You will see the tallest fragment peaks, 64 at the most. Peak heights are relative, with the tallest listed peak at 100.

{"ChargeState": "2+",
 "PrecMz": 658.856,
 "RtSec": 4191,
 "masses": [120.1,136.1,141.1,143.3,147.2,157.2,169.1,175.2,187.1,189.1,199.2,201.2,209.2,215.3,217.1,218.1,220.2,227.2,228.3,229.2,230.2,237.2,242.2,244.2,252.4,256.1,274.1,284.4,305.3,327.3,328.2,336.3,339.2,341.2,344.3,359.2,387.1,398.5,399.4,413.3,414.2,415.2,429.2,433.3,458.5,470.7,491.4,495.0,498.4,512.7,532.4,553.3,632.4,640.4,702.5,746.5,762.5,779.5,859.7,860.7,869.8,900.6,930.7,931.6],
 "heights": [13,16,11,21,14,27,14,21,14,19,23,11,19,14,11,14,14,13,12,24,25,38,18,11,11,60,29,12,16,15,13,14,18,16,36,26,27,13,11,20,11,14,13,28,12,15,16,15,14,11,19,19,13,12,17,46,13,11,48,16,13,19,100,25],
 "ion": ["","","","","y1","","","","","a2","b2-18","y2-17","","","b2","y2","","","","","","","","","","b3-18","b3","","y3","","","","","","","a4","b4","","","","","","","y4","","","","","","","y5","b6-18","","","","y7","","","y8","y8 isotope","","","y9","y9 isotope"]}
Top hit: DTGIALDVVQSAK (firm, 99%)
Share of listed intensity explained: 43%; Cleavages seen: 10 of 12; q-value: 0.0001; Source protein: 3-hydroxyisobutyrate dehydrogenase (DR_0499, Q9RX16); Residues: 256-268; Taxon: Deinococcus radiodurans; Order not fixed by the main ion series: D1-T2, D7-V8

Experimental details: The digest was prepared with trypsin. Fragmentation = HCD. Fragments were measured at unit resolution, so match them within 0.5 m/z.